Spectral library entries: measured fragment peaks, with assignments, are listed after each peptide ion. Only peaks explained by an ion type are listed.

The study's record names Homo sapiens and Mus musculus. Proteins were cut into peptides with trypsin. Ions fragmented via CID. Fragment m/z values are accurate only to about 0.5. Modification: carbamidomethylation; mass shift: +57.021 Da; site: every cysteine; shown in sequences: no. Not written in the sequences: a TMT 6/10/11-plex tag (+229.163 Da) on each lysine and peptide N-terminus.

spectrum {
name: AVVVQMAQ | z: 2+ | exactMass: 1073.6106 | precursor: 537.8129
ProductMz	norm. int.	assignment
218.0	6.3	y2
349.0	8.8	y3
477.2	8.4	y4
499.3	3.6	b3
529.0	14.6	precursor-H2O(2+)
576.1	3.2	y5
598.2	9.4	b4
599.3	2.6	b4 isotope
726.4	19.8	b5
727.3	3.8	b5 isotope
857.4	25.3	b6
858.5	6.2	b6 isotope
928.5	100.0	b7
929.5	23.4	b7 isotope
}
Probability correct: 0.99

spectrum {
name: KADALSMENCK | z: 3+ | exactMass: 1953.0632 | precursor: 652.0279
ProductMz	norm. int.	assignment
376.2	17.9	y1
387.2	100.0	b3(2+)
422.9	9.7	b4(2+)
479.3	27.2	b5(2+)
514.0	22.1	b6-H2O(2+)
522.8	39.8	b6(2+)
536.1	11.3	y2
579.3	18.8	b7-H2O(2+)
588.6	7.0	b7(2+)
640.3	8.9	b2-H2O or y9-NH3(2+)
646.2	56.0	precursor-H2O(3+)
709.9	16.2	b9(2+)
773.3	6.3	b3
779.4	20.7	y4
790.4	7.2	b10(2+)
910.3	8.6	y5
957.6	8.2	b5
997.2	11.2	y6
1181.4	21.9	y8
1182.2	7.8	y8 isotope
}
Probability correct: 0.99

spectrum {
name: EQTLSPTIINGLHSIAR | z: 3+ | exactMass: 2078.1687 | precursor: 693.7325
ProductMz	norm. int.	assignment
292.3	13.4	y5(2+)
446.1	24.0	y4
490.8	21.4	y9(2+)
541.2	39.1	b8-H2O(2+)
583.2	32.1	y5
646.7	12.7	y12(2+)
687.8	100.0	precursor-H2O(3+)
701.3	20.5	b4
753.4	43.0	y7
788.4	62.9	b5
789.4	16.7	b5 isotope
817.5	38.8	b13(2+)
861.1	18.8	y16(2+) or b14(2+)
867.4	44.5	y8
868.3	32.0	y8 isotope
980.5	39.4	y9
981.4	13.1	y9 isotope
986.4	22.4	b7
1099.4	17.5	b8
}
Probability correct: 0.99